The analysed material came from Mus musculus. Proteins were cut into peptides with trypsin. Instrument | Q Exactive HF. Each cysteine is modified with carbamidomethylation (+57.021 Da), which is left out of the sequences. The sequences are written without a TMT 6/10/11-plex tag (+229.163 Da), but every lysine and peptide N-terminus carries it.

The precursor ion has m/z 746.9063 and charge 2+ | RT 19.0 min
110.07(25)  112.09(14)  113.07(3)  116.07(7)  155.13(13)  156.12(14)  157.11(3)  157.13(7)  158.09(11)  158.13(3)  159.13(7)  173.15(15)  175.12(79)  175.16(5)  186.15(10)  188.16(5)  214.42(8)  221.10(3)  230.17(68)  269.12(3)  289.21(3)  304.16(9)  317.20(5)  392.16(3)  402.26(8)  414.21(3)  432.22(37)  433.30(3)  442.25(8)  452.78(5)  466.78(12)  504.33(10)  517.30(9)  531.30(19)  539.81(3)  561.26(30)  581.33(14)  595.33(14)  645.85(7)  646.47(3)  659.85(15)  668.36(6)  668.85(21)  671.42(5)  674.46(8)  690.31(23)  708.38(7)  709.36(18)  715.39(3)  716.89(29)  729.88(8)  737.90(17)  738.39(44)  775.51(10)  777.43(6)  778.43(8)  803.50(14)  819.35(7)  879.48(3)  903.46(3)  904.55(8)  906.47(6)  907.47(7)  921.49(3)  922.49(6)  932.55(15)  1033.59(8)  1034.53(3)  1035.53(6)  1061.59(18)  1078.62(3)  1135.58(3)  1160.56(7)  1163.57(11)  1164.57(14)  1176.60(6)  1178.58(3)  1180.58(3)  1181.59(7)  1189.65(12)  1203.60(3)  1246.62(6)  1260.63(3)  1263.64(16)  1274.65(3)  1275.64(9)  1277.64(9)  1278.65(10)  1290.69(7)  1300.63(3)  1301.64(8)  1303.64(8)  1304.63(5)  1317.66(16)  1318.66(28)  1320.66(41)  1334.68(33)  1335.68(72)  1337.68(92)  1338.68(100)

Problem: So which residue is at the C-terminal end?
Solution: R (arginine).

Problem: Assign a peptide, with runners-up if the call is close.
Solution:
- SKEEEQQ(deam)R - very strong, 99%

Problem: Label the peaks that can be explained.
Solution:
112.09: immonium R-NH3
157.11: y1-H2O
158.09: y1-NH3
175.12: y1
230.17: cleaved tag
289.21: a1
304.16: y2
317.20: b1
414.21: y3-H2O
432.22: y3
466.78: b4^2
531.30: b5^2
561.26: y4
595.33: b6^2
646.47: a2
659.85: b7^2
674.46: b2
690.31: y5
737.90: parent-H2O^2
738.39: parent-NH3^2
775.51: a3
803.50: b3
819.35: y6
904.55: a4
932.55: b4
1033.59: a5
1061.59: b5
1176.60: y7
1189.65: b6

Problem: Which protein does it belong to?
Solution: Myosin-2 (Myh2, G3UW82), residues 1268 to 1275; the same sequence is also encoded elsewhere (other genes: 1).

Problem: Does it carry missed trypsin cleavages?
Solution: The peptide has 1, after K2.

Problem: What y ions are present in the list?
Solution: y1, y2, y3, y4, y5, y6 and y7.